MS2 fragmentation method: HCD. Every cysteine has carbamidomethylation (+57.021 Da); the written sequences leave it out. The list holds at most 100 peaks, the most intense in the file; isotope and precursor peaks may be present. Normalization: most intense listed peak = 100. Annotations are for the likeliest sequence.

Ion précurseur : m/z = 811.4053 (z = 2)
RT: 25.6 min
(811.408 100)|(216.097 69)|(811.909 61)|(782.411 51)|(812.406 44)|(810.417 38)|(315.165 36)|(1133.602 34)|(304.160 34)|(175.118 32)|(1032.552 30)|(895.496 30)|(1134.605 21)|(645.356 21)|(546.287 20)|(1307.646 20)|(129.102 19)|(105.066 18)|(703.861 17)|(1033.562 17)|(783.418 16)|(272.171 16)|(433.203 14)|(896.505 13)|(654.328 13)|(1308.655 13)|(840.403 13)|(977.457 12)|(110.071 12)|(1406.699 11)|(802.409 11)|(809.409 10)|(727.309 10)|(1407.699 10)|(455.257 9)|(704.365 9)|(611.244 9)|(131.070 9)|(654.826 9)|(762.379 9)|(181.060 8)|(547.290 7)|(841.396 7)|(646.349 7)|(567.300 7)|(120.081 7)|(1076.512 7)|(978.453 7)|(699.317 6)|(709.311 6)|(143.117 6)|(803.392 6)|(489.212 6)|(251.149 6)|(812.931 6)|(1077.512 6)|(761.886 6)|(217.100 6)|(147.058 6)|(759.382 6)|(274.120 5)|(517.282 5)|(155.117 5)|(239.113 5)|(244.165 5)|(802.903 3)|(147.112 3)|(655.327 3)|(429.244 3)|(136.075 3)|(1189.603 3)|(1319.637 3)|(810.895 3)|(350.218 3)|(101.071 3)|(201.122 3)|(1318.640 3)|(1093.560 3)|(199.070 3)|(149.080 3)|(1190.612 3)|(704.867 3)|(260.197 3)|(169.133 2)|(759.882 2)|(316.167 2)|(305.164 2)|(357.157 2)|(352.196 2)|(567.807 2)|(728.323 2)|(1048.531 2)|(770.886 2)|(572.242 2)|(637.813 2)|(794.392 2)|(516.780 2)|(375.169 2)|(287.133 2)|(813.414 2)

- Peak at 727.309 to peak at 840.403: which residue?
  Gap 113.094: leucine or isoleucine (L/I), residue mass 113.084.

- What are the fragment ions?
  175.118	y1
304.160	y2
433.203	y3
546.287	y4
645.356	y5
782.411	y6
895.496	y7
1032.552	y8
516.780	y8++
1133.602	y9
567.300	y9++
489.212	b4
727.309	b6
840.403	b7
977.457	b8
1076.512	b9
1189.603	b10
1318.640	b11
287.133	y2-NH3
572.242	b5-H2O
709.311	b6-H2O
699.317	a6
812.406	a7
1048.531	a9
802.409	precursor-H2O++
811.408	precursor++
239.113	TH internal
251.149	HL internal
350.218	LHV internal
352.196	THL internal
101.071	Q immonium
110.071	H immonium
305.164	y2 isotope
547.290	y4 isotope
567.807	y9++ isotope
783.418	y6 isotope
811.909	precursor++ isotope
813.414	a7 isotope
896.505	y7 isotope
978.453	b8 isotope
1033.562	y8 isotope
1077.512	b9 isotope
1134.605	y9 isotope
1190.612	b10 isotope
1319.637	b11 isotope

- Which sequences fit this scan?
  * [Carbamyl]-SQVMTHLHVIEER (0.98)

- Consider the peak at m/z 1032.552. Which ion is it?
  The ion at m/z 1032.552 is y8, corresponding to the last 8 residues (HLHVIEER), charge 1+.

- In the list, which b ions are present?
  b4, b6, b7, b8, b9, b10 and b11.

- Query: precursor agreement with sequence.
  Expected m/z 811.4094; deviation -5.0 ppm.